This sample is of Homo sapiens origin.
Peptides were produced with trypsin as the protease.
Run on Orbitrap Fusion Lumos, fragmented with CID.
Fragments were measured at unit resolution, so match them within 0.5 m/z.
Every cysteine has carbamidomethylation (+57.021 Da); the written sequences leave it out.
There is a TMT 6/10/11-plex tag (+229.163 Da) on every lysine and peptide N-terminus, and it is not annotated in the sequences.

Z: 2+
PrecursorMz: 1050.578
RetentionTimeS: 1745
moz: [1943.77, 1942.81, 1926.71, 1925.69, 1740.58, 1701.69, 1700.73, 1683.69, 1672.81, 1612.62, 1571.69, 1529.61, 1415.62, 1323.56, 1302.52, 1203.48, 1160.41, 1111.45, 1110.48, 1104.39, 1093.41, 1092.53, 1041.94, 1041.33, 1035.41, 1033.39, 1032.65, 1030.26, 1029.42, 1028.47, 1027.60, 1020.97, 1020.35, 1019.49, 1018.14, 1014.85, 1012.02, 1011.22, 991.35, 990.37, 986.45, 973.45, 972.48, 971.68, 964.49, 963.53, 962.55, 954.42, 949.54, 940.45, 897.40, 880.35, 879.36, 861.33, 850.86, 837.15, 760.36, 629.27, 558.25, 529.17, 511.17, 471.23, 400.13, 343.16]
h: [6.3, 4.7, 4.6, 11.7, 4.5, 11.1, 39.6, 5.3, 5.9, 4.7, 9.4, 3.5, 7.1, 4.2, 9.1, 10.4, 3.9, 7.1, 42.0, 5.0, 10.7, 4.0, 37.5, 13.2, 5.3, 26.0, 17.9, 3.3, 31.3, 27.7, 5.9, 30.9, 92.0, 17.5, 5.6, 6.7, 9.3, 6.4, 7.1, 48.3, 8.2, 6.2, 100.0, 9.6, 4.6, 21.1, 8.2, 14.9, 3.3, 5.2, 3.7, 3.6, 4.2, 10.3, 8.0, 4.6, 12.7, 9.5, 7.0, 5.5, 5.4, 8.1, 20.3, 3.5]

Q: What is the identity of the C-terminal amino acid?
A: Arginine (R)

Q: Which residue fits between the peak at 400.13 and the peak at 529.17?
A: The gap equals 129.04 and corresponds to glutamate (E), which has a residue mass of 129.04.

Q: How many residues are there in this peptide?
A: Residue count: 17.

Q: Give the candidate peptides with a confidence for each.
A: LQSAMTEGGVVLREPQR
Certainty: 99%

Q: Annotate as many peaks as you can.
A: y3 (400.13), y4 (529.17), y7 (897.40), y10 (1110.48), b1 (343.16), b2 (471.23), b3 (558.25), b4 (629.27), b5 (760.36), b6 (861.33), b7 (990.37), b9 (1104.39), b10 (1203.48), b11 (1302.52), b12 (1415.62), b13 (1571.69), b14 (1700.73), b14++ (850.86), b16++ (963.53), y4-H2O (511.17), y9-H2O (1035.41), y10-H2O (1092.53), y10-NH3 (1093.41), y12-NH3 (1323.56), y15-NH3 (1612.62), b7-H2O (972.48), b8-H2O (1029.42), b14-NH3 (1683.69), b16-H2O++ (954.42), a8 (1019.49), a14 (1672.81), precursor-H2O++ (1041.33), b7 isotope (991.35), b8-H2O isotope (1030.26), y10 isotope (1111.45), b14 isotope (1701.69)

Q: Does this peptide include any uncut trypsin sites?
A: 1, after R13.

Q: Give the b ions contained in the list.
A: b1, b2, b3, b4, b5, b6, b7, b9, b10, b11, b12, b13, b14 and b16.

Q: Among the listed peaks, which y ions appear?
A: y3, y4, y7 and y10.

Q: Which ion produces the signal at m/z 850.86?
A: The ion observed at m/z 850.86 is b14++. It represents the first 14 residues (LQSAMTEGGVVLRE), charge 2+.